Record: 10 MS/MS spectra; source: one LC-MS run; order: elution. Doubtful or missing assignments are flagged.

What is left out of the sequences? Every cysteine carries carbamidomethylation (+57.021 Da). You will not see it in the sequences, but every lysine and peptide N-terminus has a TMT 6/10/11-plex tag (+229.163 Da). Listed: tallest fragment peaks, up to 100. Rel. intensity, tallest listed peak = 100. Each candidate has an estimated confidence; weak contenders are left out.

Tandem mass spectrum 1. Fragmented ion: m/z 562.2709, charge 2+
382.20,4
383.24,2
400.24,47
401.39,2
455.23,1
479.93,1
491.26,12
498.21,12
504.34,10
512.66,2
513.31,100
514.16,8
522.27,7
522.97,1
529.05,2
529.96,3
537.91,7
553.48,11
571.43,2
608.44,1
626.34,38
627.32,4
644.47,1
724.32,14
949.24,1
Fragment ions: [(626.34, "y5"), (498.21, "b2 +TS[+79.9663]"), (724.32, "b4 +PE"), (382.20, "y3-H2O"), (400.24, "y3 or b2-H3PO4"), (513.31, "p-H3PO4++"), (553.48, "p-H2O++"), (627.32, "y5 isotope")]
Best candidate: TS[+79.9663]PEPQR
Assignment confidence: fairly confident, 90%
Runners-up: T[+79.9663]SPEPQR - doubtful, 5%

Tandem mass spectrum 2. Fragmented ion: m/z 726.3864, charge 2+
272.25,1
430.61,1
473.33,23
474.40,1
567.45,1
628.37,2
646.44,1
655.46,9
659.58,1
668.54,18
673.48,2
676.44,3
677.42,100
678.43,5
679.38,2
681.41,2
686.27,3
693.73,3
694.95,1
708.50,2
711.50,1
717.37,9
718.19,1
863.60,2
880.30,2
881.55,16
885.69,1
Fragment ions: [(473.33, "y2 +PK"), (881.55, "b7-H3PO4"), (677.42, "p-H3PO4++"), (717.37, "p-H2O++"), (474.40, "y2 isotope")]
Best candidate: SLHGSTS[+79.9663]PK
Assignment confidence: fairly confident, 90%

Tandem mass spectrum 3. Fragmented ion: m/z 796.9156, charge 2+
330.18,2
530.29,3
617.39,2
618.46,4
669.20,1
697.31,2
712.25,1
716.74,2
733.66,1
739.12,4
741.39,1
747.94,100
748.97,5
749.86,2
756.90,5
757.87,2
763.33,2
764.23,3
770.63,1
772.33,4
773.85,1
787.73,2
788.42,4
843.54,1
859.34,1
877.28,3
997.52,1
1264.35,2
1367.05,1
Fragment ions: [(530.29, "y3 +GPK"), (877.28, "y6 +PYS"), (618.46, "b3-H3PO4"), (747.94, "p-H3PO4++")]
Best candidate: YRS[+79.9663]PYSGPK
Assignment confidence: fairly confident, 85%

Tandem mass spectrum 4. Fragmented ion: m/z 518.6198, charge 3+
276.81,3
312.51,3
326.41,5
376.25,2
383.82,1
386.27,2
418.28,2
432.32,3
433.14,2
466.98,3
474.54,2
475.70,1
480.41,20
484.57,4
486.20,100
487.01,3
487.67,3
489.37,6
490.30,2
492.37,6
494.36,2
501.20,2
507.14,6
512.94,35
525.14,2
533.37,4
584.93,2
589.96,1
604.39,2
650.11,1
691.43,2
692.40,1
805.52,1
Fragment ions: [(489.37, "y2 +LK"), (432.32, "b5++"), (533.37, "b7++ +SD"), (276.81, "b3-H3PO4++"), (326.41, "b4-H3PO4++"), (484.57, "b7-H3PO4++"), (486.20, "p-H3PO4+++"), (512.94, "p-H2O+++"), (490.30, "y2 isotope")]
Best candidate: RPS[+79.9663]VNSDLK
Assignment confidence: confident, 99%

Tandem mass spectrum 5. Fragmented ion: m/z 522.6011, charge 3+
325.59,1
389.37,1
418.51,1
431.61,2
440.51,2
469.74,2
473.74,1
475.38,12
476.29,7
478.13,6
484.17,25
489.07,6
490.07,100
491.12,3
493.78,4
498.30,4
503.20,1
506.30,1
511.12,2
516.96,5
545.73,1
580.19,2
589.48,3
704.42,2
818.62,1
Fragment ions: [(704.42, "y6"), (490.07, "p-H3PO4+++"), (516.96, "p-H2O+++")]
Best candidate: HTS[+79.9663]LNDLSLTR
Assignment confidence: tentative, 60%
Runners-up: HT[+79.9663]SLNDLSLTR - doubtful, 35%

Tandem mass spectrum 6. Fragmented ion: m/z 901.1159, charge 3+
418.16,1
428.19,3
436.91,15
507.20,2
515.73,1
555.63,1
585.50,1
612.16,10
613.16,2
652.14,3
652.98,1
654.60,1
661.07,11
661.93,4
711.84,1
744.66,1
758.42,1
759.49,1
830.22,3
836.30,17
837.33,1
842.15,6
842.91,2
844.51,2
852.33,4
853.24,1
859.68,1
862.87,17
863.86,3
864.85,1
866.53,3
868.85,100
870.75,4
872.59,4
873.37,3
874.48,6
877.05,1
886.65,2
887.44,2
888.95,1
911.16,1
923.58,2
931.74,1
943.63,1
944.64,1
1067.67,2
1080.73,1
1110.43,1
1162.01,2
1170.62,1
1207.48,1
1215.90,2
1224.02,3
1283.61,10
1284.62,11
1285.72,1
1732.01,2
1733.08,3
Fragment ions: [(872.59, "y5"), (436.91, "y5++"), (661.07, "y9++"), (507.20, "y7-H3PO4++"), (612.16, "y9-H3PO4++"), (652.14, "y9-H2O++"), (428.19, "b2-H2O"), (1283.61, "b10-H3PO4"), (868.85, "p-H3PO4+++")]
Best candidate: SETLVNAQQT[+79.9663]PLGT[+79.9663]PKENR
Assignment confidence: fairly confident, 95%

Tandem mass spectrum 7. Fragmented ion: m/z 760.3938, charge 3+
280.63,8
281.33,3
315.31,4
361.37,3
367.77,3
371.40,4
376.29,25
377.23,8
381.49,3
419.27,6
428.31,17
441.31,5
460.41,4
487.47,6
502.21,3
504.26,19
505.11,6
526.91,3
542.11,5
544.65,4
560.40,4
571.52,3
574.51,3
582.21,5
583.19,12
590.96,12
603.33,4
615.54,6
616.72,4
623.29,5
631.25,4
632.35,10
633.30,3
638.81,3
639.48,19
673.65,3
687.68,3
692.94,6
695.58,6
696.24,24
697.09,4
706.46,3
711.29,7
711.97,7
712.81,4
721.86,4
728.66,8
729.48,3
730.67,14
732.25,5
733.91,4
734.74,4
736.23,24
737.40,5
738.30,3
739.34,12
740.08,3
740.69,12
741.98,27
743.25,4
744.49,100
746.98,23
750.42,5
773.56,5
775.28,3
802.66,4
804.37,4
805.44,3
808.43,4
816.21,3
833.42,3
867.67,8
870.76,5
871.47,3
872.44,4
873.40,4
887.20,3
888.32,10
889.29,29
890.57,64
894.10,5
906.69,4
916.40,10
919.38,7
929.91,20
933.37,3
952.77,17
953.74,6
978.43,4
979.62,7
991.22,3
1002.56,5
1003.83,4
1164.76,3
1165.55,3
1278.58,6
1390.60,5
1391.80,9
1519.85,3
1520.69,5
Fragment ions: [(376.29, "y1 +K"), (504.26, "y2 +Q"), (632.35, "y3 +Q"), (889.29, "y5 +EQ"), (1002.56, "y6 +I"), (804.37, "b6"), (583.19, "b10++"), (639.48, "b11++ +L"), (1390.60, "b12 +I"), (696.24, "b12++"), (888.32, "b15++ +EQQ"), (952.77, "b16++ +Q"), (441.31, "b3-H3PO4"), (706.46, "b6-H3PO4"), (873.40, "b7-H2O"), (377.23, "y1 isotope"), (505.11, "y2 isotope"), (633.30, "y3 isotope")]
Best candidate: AAS[+79.9663]PPASASDLIEQQQK
Assignment confidence: fairly confident, 90%

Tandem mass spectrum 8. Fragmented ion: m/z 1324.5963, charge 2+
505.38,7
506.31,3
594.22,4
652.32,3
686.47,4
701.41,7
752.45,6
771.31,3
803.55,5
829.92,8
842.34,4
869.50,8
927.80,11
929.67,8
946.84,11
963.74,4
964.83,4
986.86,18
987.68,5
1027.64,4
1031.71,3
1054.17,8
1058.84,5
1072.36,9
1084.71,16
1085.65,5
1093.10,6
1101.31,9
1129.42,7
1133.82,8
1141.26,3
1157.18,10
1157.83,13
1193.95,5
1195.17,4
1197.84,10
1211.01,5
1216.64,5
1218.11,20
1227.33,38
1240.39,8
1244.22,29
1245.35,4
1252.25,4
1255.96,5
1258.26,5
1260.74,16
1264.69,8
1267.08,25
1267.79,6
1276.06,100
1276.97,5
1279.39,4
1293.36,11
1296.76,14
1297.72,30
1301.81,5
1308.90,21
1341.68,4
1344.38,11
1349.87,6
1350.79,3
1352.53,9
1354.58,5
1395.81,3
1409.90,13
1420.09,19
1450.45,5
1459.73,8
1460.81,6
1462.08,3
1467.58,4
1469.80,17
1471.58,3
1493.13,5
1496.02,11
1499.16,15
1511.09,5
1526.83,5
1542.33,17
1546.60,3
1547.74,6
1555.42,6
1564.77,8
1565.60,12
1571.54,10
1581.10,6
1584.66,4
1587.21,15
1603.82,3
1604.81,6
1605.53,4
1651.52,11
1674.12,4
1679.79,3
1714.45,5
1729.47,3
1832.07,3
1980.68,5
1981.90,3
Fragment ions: [(505.38, "y2 +EK"), (701.41, "y4 +PV"), (1084.71, "y7 +SES[+79.9663]"), (1296.76, "y9 +PD"), (1395.81, "y10 +V"), (1027.64, "b7"), (1352.53, "b10 +EPV"), (1564.77, "b12 +PD"), (986.86, "y7-H3PO4"), (1297.72, "y10-H3PO4"), (1603.82, "y12-H2O"), (1604.81, "y12-NH3"), (929.67, "b7-H3PO4"), (1276.06, "p-H3PO4++"), (506.31, "y2 isotope"), (987.68, "y7-H3PO4 isotope"), (1085.65, "y7 isotope")]
Best candidate: ASLS[+79.9663]PM[+15.9949]DEPVPDSES[+79.9663]PVEK
Assignment confidence: leaning, 80%
Runners-up: AS[+79.9663]LSPM[+15.9949]DEPVPDSES[+79.9663]PVEK - doubtful, 15%

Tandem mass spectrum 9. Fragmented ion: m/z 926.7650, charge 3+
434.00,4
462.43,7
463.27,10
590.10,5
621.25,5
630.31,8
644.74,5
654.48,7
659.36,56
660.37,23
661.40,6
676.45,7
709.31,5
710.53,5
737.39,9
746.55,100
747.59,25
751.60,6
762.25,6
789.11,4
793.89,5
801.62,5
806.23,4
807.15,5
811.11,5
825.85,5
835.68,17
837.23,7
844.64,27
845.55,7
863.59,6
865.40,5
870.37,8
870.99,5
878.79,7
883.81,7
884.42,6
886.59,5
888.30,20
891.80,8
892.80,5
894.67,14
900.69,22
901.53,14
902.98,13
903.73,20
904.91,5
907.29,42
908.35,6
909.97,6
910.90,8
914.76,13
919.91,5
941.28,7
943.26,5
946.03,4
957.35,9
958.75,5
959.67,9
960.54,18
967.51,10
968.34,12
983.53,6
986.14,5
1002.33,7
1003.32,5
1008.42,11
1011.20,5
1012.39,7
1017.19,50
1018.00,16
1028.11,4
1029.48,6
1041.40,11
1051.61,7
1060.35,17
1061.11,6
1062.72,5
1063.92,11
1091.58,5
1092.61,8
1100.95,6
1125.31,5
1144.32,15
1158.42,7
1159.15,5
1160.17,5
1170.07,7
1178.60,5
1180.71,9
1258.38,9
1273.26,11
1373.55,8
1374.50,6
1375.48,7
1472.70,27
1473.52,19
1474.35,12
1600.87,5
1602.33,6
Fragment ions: [(463.27, "y2 +SK"), (659.36, "y4 +PV"), (746.55, "y5 +S"), (960.54, "y7 +DV"), (1091.58, "y8 +M"), (1178.60, "y9 +S"), (941.28, "b6"), (1258.38, "b9 +STE"), (1373.55, "b10 +D"), (1472.70, "b11 +V"), (1600.87, "b12 +Q"), (844.64, "b13++ +S"), (967.51, "b15++ +MD"), (1017.19, "b16++ +V"), (1060.35, "b18-H3PO4++ or b17++"), (660.37, "y4 isotope"), (747.59, "y5 isotope"), (1374.50, "b10 isotope"), (1473.52, "b11 isotope")]
Best candidate: SNS[+79.9663]LDDSTEDVQSMDVSPVSK
Assignment confidence: leaning, 70%
Runners-up: S[+79.9663]NSLDDSTEDVQSMDVSPVSK - doubtful, 20%; SNSLDDS[+79.9663]TEDVQSMDVSPVSK - doubtful, 5%

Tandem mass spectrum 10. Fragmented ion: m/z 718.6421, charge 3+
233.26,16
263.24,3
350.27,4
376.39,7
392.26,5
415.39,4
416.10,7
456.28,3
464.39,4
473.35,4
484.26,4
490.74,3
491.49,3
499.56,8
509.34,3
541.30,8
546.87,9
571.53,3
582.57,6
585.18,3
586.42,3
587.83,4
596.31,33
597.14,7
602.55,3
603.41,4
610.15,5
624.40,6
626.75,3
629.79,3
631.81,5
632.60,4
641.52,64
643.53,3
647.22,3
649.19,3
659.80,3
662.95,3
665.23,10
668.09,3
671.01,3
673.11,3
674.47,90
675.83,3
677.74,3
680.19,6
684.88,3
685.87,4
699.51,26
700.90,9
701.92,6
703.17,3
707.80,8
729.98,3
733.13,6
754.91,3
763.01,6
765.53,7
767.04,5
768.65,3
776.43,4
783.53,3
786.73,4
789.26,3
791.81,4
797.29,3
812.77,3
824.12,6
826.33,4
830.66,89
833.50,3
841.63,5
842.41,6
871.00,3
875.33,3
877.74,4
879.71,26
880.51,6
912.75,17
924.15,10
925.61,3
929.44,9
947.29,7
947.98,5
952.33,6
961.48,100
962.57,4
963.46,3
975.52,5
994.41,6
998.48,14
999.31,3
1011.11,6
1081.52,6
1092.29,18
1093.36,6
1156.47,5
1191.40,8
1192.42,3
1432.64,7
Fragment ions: [(233.26, "y2 +VD"), (624.40, "y5 +PMY"), (975.52, "y8 +PSS[+79.9663]"), (1156.47, "y9 +T[+79.9663]"), (571.53, "b3 +ILD"), (699.51, "b4 +Q"), (830.66, "b5 +M"), (998.48, "b7 +PA"), (879.71, "b13++"), (961.48, "b14++ +Y"), (509.34, "y4-H2O"), (541.30, "b8-H3PO4++"), (912.75, "b14-H3PO4++"), (999.31, "b7 isotope")]
Best candidate: ILDQMPAT[+79.9663]PSS[+79.9663]PMYVD
Assignment confidence: leaning, 75%
Runners-up: ILDQMPAT[+79.9663]PS[+79.9663]SPMYVD - doubtful, 20%

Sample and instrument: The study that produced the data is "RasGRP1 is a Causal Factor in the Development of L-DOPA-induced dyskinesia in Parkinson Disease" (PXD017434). The sample was sourced from Mus musculus. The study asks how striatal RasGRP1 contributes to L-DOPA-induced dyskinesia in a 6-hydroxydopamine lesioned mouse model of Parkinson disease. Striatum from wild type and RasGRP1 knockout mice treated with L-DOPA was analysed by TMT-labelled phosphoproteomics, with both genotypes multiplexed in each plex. Conditions of this sample: material: striatum; treatment: L-DOPA; extract: phosphopeptide enrichment (Fe-NTA). Digestion enzyme: trypsin. Fragmentation by CID; spectra measured on Orbitrap Fusion. Fragments were measured at unit resolution, so match them within 0.5 m/z.